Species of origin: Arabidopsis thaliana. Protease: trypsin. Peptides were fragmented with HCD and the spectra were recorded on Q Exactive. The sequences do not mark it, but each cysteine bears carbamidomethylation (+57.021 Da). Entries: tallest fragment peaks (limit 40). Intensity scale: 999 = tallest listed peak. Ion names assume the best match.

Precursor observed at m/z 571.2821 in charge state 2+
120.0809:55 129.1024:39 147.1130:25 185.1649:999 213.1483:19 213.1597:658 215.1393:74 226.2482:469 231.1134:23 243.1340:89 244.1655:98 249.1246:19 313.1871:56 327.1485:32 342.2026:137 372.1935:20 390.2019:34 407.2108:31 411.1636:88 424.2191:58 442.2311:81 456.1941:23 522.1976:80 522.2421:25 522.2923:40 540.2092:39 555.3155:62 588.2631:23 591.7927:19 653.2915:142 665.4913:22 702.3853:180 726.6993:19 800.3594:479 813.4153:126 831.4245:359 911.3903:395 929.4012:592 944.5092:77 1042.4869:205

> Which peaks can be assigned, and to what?
147.11 (y1 +K), 244.17 (y2 +P), 411.16 (y3 +S(ph)), 540.21 (y4 +E), 653.29 (y5 +L), 327.15 (y5^2+), 800.36 (y6 +F), 929.40 (y7 +E), 1042.49 (y8 +L), 213.16 (b2 +VL), 342.20 (b3 +E), 129.10 (y1-H2O), 313.19 (y3-H3PO4), 442.23 (y4-H3PO4), 522.20 (y4-H2O), 555.32 (y5-H3PO4), 702.39 (y6-H3PO4), 831.42 (y7-H3PO4), 911.39 (y7-H2O), 944.51 (y8-H3PO4), 185.16 (a2), 522.29 (precursor-H3PO4^2+), 215.14 (LE-CO internal), 243.13 (LE internal), 372.19 (LEF-H2O internal), 390.20 (LEF internal), 120.08 (imm. F)

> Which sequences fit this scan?
VLEFLES(ph)PK [confident, 99%]